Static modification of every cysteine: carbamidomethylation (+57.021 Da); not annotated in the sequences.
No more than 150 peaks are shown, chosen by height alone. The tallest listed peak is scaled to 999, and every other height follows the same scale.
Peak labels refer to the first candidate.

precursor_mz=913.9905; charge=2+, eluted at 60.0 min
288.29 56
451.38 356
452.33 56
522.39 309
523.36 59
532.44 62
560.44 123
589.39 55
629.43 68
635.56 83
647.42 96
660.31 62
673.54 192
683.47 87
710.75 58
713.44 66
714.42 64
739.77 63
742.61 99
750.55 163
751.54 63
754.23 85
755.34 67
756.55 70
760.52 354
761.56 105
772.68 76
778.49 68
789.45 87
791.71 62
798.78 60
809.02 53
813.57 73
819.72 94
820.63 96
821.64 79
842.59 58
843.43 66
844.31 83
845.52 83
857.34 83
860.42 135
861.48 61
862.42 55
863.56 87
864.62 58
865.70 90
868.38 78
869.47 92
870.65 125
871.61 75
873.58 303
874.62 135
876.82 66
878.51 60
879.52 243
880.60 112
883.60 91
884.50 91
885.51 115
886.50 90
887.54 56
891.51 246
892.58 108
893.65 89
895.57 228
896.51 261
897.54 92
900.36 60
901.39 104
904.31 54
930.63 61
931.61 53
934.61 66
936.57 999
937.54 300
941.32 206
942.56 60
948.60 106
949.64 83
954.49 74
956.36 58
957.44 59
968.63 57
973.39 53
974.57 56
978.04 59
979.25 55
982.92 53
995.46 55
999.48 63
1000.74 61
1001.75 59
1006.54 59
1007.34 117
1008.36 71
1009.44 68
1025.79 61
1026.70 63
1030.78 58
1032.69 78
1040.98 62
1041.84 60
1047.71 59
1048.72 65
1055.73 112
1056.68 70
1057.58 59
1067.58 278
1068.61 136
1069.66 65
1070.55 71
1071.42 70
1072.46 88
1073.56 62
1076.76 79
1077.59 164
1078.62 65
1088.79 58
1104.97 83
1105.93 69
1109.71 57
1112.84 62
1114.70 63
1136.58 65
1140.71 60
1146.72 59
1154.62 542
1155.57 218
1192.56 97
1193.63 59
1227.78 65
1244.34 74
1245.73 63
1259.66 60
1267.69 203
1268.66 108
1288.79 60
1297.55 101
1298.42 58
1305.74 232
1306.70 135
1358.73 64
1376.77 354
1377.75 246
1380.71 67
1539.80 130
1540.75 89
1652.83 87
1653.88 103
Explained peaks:
288.29	y2 +LR
451.38	y3 +Y
522.39	y4 +A
635.56	y5 +I
750.55	y6 +D
879.52	y7 +E
936.57	y8 +G
1067.58	y9 +M
1154.62	y10 +S
1267.69	y11 +L
1380.71	y12 +L
560.44	b5
673.54	b6 +L
760.52	b7 +S
891.51	b8 +M
948.60	b9 +G
1077.59	b10 +E
1192.56	b11 +D
1305.74	b12 +I
1376.77	b13 +A
1539.80	b14 +Y
1652.83	b15 +L
1136.58	y10-H2O
742.61	b7-H2O
873.58	b8-H2O
930.63	b9-H2O
1358.73	b13-H2O
532.44	a5
863.56	a8
452.33	y3 M+1
523.36	y4 M+1
751.54	y6 M+1
761.56	b7 M+1
874.62	b8-H2O M+1
880.60	y7 M+1
892.58	b8 M+1
937.54	y8 M+1
1068.61	y9 M+1
1078.62	b10 M+1
1155.57	y10 M+1
1193.63	b11 M+1
1268.66	y11 M+1
1306.70	b12 M+1
1377.75	b13 M+1
1540.75	b14 M+1
1653.88	b15 M+1
Potential peptides: {"ALVYLLSMGEDIAYLR": "99%"}
Modified residues: none
Molecular formula: C84H135N19O24S
Precursor error: +0.9 ppm
Bonds covered: 12 of 15
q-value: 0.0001
Protein match: Uncharacterized protein (CHLRE_07g347150v5, A0A2K3DL15)
Protein positions: 188-203
Measured neutral mass: 1825.966 Da

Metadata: Source species: Chlamydomonas reinhardtii. Sample details: run type: fraction series; material: whole cells; fraction: 50. Digestion: trypsin. MS2 fragmentation method: CID. Expect fragment mass errors of up to 0.5 m/z.